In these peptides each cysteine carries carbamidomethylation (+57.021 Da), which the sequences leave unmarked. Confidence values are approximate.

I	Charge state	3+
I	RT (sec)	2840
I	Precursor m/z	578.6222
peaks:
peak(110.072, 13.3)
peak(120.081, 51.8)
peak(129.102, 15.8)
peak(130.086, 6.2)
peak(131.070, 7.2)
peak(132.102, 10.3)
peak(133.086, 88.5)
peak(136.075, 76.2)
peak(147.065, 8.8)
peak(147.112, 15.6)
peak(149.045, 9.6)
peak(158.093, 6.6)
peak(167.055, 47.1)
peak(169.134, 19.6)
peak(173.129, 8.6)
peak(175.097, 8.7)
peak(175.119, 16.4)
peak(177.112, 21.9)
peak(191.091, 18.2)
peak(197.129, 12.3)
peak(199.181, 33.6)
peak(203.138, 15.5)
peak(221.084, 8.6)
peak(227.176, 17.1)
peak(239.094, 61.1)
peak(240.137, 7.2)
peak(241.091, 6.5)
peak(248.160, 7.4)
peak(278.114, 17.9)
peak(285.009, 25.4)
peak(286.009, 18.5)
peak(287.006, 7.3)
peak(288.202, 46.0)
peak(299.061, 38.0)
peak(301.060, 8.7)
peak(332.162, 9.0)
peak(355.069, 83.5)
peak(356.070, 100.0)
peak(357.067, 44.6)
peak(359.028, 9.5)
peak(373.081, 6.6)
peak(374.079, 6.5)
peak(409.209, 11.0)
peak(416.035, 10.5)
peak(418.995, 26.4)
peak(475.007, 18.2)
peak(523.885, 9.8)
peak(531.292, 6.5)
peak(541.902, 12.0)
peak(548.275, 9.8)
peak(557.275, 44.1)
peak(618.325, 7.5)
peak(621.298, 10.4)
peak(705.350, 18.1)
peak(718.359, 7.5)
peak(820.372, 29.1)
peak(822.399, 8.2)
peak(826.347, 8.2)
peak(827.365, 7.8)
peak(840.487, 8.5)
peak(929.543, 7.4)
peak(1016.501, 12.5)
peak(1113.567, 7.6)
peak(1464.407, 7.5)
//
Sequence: GGYFPVPPVDSSQDIR [0.50] / GGYFPVPPVDSSQDLR [0.50]
Observed mass: 1732.845 Da
Fragment ions under the best match: 136.075: Y immonium, 120.081: F immonium, 288.202: y2, 557.275: y10++, 820.372: y7, 705.350: y6, 278.114: b3, 175.119: y1, 1016.501: y9, 409.209: int(PPVD), 621.298: b6, 548.275: y10-H2O++, 1113.567: y10, 618.325: y5, 718.359: b7, 158.093: y1-NH3, 531.292: y4

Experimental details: Proteolysis: trypsin. Mass spectrometer: Q Exactive. Fragmentation method: HCD.